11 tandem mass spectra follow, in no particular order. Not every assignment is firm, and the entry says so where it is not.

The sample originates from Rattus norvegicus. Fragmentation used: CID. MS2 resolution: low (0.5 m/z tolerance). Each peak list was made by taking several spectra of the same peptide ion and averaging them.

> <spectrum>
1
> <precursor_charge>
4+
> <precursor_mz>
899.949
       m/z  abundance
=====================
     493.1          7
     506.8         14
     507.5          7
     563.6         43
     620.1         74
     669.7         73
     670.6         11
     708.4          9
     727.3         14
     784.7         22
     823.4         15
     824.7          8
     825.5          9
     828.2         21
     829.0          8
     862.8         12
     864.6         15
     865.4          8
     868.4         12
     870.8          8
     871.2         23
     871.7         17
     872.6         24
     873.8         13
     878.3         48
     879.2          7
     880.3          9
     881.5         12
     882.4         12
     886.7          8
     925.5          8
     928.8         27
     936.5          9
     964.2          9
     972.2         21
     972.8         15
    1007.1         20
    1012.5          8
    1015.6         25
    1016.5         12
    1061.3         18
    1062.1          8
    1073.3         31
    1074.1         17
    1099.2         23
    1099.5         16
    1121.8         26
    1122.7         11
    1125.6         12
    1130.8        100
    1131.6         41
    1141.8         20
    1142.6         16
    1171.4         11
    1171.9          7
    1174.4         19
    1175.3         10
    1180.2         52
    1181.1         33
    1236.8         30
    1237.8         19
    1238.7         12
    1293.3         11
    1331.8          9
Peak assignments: 506.8 = b9²⁺; 563.6 = b10²⁺; 620.1 = b11²⁺ or b17³⁺; 669.7 = b12²⁺; 708.4 = y5; 784.7 = b14²⁺; 823.4 = y6; 828.2 = b15²⁺; 871.7 = b16²⁺; 881.5 = b8-H2O; 928.8 = y15²⁺ or b17²⁺; 936.5 = y7; 972.2 = y16²⁺; 1012.5 = b9; 1015.6 = y17²⁺; 1073.3 = y18²⁺; 1125.6 = b10; 1130.8 = y19²⁺; 1141.8 = b30³⁺; 1174.4 = b21²⁺; 1180.2 = y20²⁺; 1236.8 = y21²⁺; 1293.3 = y22²⁺
Putative IDs:
1. TPAHLLHEIILVDDSSDFDDLKGELDEYIQR (prob. 99%)
Calculated mass: 3595.7682 Da; Explained intensity: 52%; Stretches of unproven order: T1-I9, D17-L21, K22-E24, E27-Q30

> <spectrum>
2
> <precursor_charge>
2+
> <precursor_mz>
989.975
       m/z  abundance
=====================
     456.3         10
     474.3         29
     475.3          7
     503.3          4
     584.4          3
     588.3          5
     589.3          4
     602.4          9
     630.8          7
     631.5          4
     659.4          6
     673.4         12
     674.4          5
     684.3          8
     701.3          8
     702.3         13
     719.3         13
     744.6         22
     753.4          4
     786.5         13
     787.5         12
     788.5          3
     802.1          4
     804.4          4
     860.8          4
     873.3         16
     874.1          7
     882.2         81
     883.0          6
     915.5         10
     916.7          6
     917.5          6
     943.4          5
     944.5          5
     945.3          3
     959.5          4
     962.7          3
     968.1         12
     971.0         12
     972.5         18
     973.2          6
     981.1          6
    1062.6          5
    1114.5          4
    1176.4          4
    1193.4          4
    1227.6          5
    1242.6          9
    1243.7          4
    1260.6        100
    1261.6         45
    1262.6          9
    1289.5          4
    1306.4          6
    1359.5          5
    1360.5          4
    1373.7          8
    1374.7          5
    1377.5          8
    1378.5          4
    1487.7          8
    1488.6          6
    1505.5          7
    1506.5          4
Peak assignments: 456.3 = y4-H2O; 474.3 = y4; 475.3 = y4 13C; 584.4 = y5-H2O; 588.3 = b5-H2O; 602.4 = y5; 630.8 = y11²⁺; 673.4 = y6; 674.4 = y6 13C; 701.3 = b6-H2O; 702.3 = b6-NH3; 719.3 = b6; 744.6 = y13²⁺; 786.5 = y7; 882.2 = y15²⁺; 915.5 = y8; 917.5 = b8; 981.1 = parent-H2O²⁺; 1062.6 = y9; 1176.4 = b10-NH3; 1193.4 = b10; 1242.6 = y11-H2O; 1260.6 = y11; 1261.6 = y11 13C; 1289.5 = b11-NH3; 1359.5 = b12-H2O; 1373.7 = y12; 1374.7 = y12 13C; 1377.5 = b12; 1378.5 = b12 13C; 1487.7 = b13-H2O or y13
Putative IDs:
1. TDC(+57.02)DNLPTFEIAKPTEK (prob. 99%)
Calculated mass: 1977.9354 Da; Explained intensity: 69%; Stretches of unproven order: T1-D2, C3-D4, P7-T8, P14-K17

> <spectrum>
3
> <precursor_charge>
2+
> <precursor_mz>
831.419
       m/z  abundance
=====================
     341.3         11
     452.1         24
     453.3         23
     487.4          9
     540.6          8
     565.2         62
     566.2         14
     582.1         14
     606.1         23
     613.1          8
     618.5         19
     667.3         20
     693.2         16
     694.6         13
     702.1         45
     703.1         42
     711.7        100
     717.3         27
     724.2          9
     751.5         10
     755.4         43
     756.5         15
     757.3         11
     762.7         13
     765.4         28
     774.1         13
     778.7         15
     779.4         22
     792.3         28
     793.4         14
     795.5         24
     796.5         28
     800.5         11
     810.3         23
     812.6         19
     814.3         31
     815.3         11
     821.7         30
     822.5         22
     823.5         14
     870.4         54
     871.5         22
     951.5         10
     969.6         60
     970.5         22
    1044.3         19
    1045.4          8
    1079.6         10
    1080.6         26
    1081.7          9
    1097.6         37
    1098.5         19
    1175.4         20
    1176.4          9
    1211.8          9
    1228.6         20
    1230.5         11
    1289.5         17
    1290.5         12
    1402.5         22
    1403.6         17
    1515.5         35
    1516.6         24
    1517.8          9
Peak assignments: 452.1 = b4; 487.4 = y4; 565.2 = b5; 566.2 = b5 13C; 693.2 = b6; 711.7 = y12²⁺; 755.4 = y6; 756.5 = y6 13C; 792.3 = b7; 793.4 = b7 13C; 870.4 = y7; 871.5 = y7 13C; 951.5 = y8-H2O; 969.6 = y8; 970.5 = y8 13C; 1044.3 = b9; 1045.4 = b9 13C; 1097.6 = y9; 1098.5 = y9 13C; 1175.4 = b10; 1176.4 = b10 13C; 1289.5 = b11; 1290.5 = b11 13C; 1402.5 = b12; 1403.6 = b12 13C
Putative IDs:
1. Q(-17.03)EPNLQVDHMNLLK (prob. 99%)
Calculated mass: 1660.8243 Da; Explained intensity: 48%; Stretches of unproven order: Q1-E2, P3-N4, L13-K14

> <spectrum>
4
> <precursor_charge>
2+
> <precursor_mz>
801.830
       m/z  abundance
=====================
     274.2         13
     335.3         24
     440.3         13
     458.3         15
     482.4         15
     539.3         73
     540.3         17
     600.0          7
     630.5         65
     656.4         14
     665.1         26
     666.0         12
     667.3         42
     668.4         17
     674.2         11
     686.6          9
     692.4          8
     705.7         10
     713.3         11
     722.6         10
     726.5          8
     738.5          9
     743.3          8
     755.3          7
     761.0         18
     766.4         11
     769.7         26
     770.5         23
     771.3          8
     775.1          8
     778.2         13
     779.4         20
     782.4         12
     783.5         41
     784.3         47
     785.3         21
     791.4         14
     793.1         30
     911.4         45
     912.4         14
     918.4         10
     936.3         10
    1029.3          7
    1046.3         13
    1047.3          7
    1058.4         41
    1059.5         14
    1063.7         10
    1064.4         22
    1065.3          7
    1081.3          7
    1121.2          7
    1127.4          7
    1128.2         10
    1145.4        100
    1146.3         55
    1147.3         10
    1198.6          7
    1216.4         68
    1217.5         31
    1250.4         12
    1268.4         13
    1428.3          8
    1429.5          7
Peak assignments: 274.2 = b3; 335.3 = y2; 440.3 = b5-H2O; 458.3 = b5; 539.3 = y4; 540.3 = y4 13C; 600.0 = y10-H2O²⁺; 656.4 = y11-H2O²⁺; 667.3 = y5; 668.4 = y5 13C; 674.2 = b7-H2O; 692.4 = b7; 779.4 = y6-NH3 or a8; 793.1 = parent-H2O²⁺; 911.4 = y7; 912.4 = y7 13C; 918.4 = b9-H2O; 936.3 = b9; 1058.4 = y8; 1059.5 = y8 13C; 1064.4 = b10; 1065.3 = b10 13C; 1127.4 = y9-H2O; 1145.4 = y9; 1146.3 = y9 13C; 1198.6 = y10-H2O; 1216.4 = y10; 1217.5 = y10 13C; 1268.4 = b12
Putative IDs:
1. TGDIASM(+15.99)DEQGFC(+57.02)R (prob. 99%)
Calculated mass: 1601.6450 Da; Explained intensity: 58%; Stretches of unproven order: T1-D3, D8-E9, G11-F12, C13-R14

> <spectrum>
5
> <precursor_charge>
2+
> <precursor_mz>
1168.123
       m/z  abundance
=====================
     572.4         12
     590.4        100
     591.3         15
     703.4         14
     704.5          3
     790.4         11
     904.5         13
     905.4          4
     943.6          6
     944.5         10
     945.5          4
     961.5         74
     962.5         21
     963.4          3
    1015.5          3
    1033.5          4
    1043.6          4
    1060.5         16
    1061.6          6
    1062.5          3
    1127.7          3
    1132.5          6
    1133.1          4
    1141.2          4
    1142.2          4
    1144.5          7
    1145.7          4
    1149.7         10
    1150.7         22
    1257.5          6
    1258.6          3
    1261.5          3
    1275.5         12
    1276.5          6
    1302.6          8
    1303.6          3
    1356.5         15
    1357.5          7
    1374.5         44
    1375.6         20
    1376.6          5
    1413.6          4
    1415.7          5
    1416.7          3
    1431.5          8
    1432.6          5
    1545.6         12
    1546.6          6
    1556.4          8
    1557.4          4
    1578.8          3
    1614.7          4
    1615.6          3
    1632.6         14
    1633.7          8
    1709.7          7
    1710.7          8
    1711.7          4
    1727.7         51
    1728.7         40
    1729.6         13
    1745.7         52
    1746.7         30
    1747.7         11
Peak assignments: 590.4 = y6; 591.3 = y6 13C; 703.4 = y7; 704.5 = y7 13C; 790.4 = y8; 904.5 = y9; 905.4 = y9 13C; 944.5 = y10-NH3; 945.5 = y10-NH3 13C; 961.5 = y10; 962.5 = y10 13C; 1015.5 = b9-H2O; 1033.5 = b9; 1060.5 = y11; 1061.6 = y11 13C; 1144.5 = b10-H2O; 1145.7 = b10-H2O 13C; 1257.5 = b11-H2O; 1275.5 = b11; 1276.5 = b11 13C; 1302.6 = y13; 1303.6 = y13 13C; 1356.5 = b12-H2O; 1374.5 = b12; 1375.6 = b12 13C; 1413.6 = b13-H2O; 1415.7 = y14; 1416.7 = y14 13C; 1431.5 = b13; 1432.6 = b13 13C; 1545.6 = b14; 1546.6 = b14 13C; 1578.8 = y15; 1614.7 = b15-H2O; 1632.6 = b15; 1633.7 = b15 13C; 1727.7 = b16-H2O; 1728.7 = b16-H2O 13C; 1745.7 = b16; 1746.7 = b16 13C
Putative IDs:
1. VLTSLDQYLELVGNSLPGTTSK (prob. 90%)
Calculated mass: 2334.2319 Da; Explained intensity: 81%; Stretches of unproven order: V1-Q7, E10-L11, P17-K22

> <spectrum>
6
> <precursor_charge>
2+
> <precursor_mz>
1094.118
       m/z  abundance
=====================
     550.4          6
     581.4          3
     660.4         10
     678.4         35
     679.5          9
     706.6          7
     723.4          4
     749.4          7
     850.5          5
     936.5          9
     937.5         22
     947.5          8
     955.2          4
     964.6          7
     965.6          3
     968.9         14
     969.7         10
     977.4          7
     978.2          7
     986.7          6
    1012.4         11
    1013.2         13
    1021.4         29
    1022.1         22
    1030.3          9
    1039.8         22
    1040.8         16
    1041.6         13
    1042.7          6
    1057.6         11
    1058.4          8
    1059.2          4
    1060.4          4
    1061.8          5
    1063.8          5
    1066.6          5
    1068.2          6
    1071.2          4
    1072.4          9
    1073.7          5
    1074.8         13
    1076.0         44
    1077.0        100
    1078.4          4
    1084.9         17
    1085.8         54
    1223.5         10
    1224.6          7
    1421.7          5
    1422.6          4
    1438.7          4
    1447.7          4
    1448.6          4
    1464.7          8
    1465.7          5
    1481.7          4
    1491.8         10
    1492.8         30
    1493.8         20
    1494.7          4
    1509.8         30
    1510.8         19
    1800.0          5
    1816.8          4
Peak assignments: 581.4 = y5; 678.4 = y6; 679.5 = y6 13C; 723.4 = b6; 749.4 = y7; 850.5 = y8; 936.5 = a8; 947.5 = b8-NH3; 1030.3 = y18²⁺; 1084.9 = parent-H2O²⁺; 1223.5 = y11; 1224.6 = y11 13C; 1421.7 = b12-NH3; 1422.6 = b12-NH3 13C; 1438.7 = b12; 1447.7 = y13-NH3; 1448.6 = y13-NH3 13C; 1464.7 = y13; 1465.7 = y13 13C; 1481.7 = a13; 1491.8 = b13-H2O; 1492.8 = b13-NH3; 1493.8 = b13-NH3 13C; 1509.8 = b13; 1510.8 = b13 13C; 1800.0 = b16-NH3; 1816.8 = b16
Putative IDs:
1. QLVRPEQLPIYTAPPLHSK (prob. 99%)
Calculated mass: 2186.2212 Da; Explained intensity: 35%; Stretches of unproven order: L2-E6, Q7-L8, P9-Y11, P15-L16, H17-K19

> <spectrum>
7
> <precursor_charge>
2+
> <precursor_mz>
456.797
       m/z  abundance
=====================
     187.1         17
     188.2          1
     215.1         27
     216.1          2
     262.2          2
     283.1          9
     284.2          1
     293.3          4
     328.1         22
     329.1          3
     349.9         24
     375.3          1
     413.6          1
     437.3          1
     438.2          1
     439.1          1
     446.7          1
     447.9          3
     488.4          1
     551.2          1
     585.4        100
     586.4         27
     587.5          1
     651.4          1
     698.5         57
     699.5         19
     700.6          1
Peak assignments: 187.1 = a2; 215.1 = b2; 262.2 = y2; 293.3 = y5²⁺; 328.1 = b3; 349.9 = y6²⁺; 375.3 = y3; 447.9 = parent-H2O²⁺; 585.4 = y5; 586.4 = y5 13C; 698.5 = y6; 699.5 = y6 13C
Putative IDs:
1. TLLPLISR (prob. 99%)
Calculated mass: 911.5804 Da; Explained intensity: 91%; Stretches of unproven order: T1-L2, P4-L5, S7-R8

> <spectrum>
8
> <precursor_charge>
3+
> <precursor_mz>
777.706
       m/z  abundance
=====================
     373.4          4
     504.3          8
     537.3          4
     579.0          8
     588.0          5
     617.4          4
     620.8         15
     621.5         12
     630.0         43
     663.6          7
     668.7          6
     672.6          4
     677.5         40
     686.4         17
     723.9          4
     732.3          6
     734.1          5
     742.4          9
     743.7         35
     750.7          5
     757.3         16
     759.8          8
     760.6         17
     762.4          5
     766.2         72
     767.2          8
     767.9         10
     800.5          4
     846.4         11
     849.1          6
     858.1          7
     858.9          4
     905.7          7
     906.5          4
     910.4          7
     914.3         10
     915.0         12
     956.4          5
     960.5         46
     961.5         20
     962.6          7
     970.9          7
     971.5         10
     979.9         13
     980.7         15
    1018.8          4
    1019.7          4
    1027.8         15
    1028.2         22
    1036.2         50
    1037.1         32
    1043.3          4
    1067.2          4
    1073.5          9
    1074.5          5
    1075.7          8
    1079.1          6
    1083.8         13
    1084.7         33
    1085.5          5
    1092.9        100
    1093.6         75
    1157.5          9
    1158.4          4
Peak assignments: 677.5 = y12-H2O²⁺; 686.4 = y12²⁺; 743.7 = y13²⁺; 846.4 = y15²⁺; 910.4 = y16²⁺; 960.5 = b9; 961.5 = b9 13C; 1036.2 = b19²⁺; 1075.7 = y20-H2O²⁺ or b10; 1084.7 = y20²⁺; 1092.9 = b20²⁺; 1157.5 = y10; 1158.4 = y10 13C
Putative IDs:
1. YAGYGEGFDDVIIQGDLEELK (prob. 90%)
Calculated mass: 2330.0954 Da; Explained intensity: 39%; Stretches of unproven order: A2-G5, G7-F8, D10-V11, I12-E19

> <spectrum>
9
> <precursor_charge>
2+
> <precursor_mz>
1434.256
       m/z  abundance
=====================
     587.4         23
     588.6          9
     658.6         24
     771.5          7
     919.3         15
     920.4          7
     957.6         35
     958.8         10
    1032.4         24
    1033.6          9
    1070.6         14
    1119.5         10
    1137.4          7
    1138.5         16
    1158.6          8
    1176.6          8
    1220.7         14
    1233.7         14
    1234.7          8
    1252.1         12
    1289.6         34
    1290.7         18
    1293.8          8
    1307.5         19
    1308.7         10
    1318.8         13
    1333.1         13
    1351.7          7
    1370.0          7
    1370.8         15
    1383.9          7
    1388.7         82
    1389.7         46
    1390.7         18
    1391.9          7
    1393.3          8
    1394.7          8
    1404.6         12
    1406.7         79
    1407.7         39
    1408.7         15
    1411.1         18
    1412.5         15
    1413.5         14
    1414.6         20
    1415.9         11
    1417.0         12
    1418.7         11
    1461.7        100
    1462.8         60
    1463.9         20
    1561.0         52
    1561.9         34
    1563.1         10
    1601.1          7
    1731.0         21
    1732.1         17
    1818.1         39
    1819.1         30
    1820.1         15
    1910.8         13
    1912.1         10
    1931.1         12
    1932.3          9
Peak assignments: 587.4 = y5; 588.6 = y5 13C; 658.6 = y6; 771.5 = y7; 919.3 = b9-H2O; 920.4 = b9-H2O 13C; 957.6 = y9; 1032.4 = b10-H2O; 1033.6 = b10-H2O 13C; 1070.6 = y10; 1119.5 = b11-H2O; 1137.4 = b11; 1176.6 = b12-H2O; 1233.7 = y11; 1234.7 = y11 13C; 1289.6 = b13-H2O; 1290.7 = b13-H2O 13C; 1307.5 = b13; 1308.7 = b13 13C; 1388.7 = b14-H2O; 1389.7 = b14-H2O 13C; 1406.7 = b14; 1407.7 = b14 13C; 1461.7 = y13; 1462.8 = y13 13C; 1561.0 = y14; 1561.9 = y14 13C; 1731.0 = y16; 1732.1 = y16 13C; 1818.1 = y17; 1819.1 = y17 13C; 1910.8 = b18; 1931.1 = y18
Putative IDs:
1. SVSGLYC(+57.02)GLISGLVPMYIGEIAPTTLR (prob. 90%)
Calculated mass: 2866.4973 Da; Explained intensity: 71%; Stretches of unproven order: S1-L9, G12-L13, P15-M16, G19-E20, P23-R27

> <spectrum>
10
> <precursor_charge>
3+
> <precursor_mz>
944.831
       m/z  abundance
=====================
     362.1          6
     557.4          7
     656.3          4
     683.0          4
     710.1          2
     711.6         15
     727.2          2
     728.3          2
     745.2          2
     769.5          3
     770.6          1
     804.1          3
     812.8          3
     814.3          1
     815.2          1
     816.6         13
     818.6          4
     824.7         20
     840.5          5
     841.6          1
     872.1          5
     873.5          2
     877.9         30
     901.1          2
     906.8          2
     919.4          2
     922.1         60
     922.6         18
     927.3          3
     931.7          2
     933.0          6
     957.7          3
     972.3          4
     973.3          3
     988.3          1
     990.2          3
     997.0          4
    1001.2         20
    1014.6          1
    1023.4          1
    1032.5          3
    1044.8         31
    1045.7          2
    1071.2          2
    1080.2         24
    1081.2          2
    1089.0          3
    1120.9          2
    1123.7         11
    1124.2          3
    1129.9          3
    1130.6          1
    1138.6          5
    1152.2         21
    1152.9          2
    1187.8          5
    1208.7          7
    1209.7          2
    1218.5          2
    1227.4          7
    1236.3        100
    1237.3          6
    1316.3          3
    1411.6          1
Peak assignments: 362.1 = b3; 557.4 = y5; 683.0 = y13²⁺; 711.6 = y14²⁺; 769.5 = y7; 770.6 = y7 13C; 812.8 = b17²⁺; 816.6 = y16²⁺; 824.7 = y26³⁺; 840.5 = y8; 841.6 = y8 13C; 877.9 = y27³⁺; 919.4 = b10; 922.1 = y18²⁺; 957.7 = y19²⁺; 972.3 = b11-H2O; 997.0 = b21²⁺; 1001.2 = y20²⁺; 1032.5 = b22²⁺; 1044.8 = y21²⁺; 1080.2 = y22²⁺ or b23-H2O²⁺; 1089.0 = b23²⁺; 1123.7 = y23²⁺; 1138.6 = b24²⁺; 1152.2 = y24²⁺; 1187.8 = y25²⁺; 1208.7 = y12; 1209.7 = y12 13C; 1236.3 = y26²⁺; 1316.3 = y27²⁺; 1411.6 = b15
Putative IDs:
1. NSC(+57.02)PAGSASSAPNPLGRPSALALVPLTAR (prob. 99%)
Calculated mass: 2831.4712 Da; Explained intensity: 80%; Stretches of unproven order: N1-S2, S7-A8, P12-N13, P14-L15, P18-L21, P25-R29

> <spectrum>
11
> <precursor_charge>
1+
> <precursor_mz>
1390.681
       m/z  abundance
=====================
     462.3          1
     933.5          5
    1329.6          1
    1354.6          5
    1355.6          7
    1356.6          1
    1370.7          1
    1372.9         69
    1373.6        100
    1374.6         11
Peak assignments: 933.5 = y9; 1372.9 = parent-H2O; 1373.6 = parent-NH3
Putative IDs:
1. QSLEASLAETEGR (prob. 60%)